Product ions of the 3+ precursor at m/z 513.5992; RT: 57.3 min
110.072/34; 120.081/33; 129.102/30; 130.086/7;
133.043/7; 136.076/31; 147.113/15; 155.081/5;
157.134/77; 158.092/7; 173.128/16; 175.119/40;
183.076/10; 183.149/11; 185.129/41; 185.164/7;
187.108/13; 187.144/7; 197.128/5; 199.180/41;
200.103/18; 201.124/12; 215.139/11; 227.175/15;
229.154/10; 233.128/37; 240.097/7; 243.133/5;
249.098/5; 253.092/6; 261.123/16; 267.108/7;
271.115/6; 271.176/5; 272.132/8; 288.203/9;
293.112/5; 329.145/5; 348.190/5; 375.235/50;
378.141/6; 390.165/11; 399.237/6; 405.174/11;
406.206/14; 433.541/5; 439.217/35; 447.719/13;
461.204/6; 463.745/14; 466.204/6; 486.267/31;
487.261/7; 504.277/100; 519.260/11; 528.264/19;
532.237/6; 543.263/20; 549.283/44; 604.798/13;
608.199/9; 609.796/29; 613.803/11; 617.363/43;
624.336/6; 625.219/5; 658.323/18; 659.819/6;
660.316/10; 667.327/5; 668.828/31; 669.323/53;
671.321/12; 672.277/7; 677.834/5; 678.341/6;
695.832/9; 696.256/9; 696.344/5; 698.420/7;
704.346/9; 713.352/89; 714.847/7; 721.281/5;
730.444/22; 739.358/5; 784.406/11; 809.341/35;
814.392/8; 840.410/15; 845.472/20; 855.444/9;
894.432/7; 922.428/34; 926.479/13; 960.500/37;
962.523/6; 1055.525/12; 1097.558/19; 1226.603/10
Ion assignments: 175.119 is y1+ +R; 288.203 is y2+ +I; 375.235 is y3+ +S; 504.277 is y4+ +E; 617.363 is y5+ +L; 730.444 is y6+ +L; 845.472 is y7+ +D; 960.500 is y8+ +D; 1097.558 is y9+ +H; 549.283 is y9++; 1226.603 is y10+ +E; 613.803 is y10++; 677.834 is y11++ +Q; 713.352 is y12++ +A; 185.129 is b2+ +IA; 809.341 is b7+; 405.174 is b7++; 922.428 is b8+ +L; 158.092 is y1-NH3+; 271.176 is y2-NH3+; 486.267 is y4-H2O+; 604.798 is y10-H2O++; 668.828 is y11-H2O++; 669.323 is y11-NH3++; 704.346 is y12-H2O++; 157.134 is a2+; 894.432 is a8+; 173.128 is internal SI-CO; 199.180 is internal LL-CO; 200.103 is internal AQ; 201.124 is internal SI; 215.139 is internal LE-CO; 227.175 is internal LL; 243.133 is internal LE; 249.098 is internal EH-H2O; 253.092 is internal HD; 267.108 is internal EH; 329.145 is internal AQE; 466.204 is internal AQEH; 110.072 is imm H; 678.341 is y11++ M+1
Best candidate: IAQEHDDLLESIR (confidence 0.99)
PTMs: none; Elemental formula: C65H107N19O24; Monoisotopic mass: 1537.7736 Da; Intensity explained: 61%; Bond coverage: 12 of 12; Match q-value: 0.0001; Protein: Delta giardin (GL50803_0086676, A0A644FAT1); Species: Giardia intestinalis; Measured neutral mass: 1537.776 Da; Stretches of unproven order: none

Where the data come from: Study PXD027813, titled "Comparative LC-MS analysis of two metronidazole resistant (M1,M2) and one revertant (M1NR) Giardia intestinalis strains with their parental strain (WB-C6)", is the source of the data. Derived from Giardia lamblia ATCC 50803. Sample conditions: material: trophozoite cells; medium: TYI-S-33; strain: WB-C6; genotype: parental, metronidazole sensitive. Protein cleavage by trypsin. Note that the data were acquired on Q Exactive Plus with HCD fragmentation.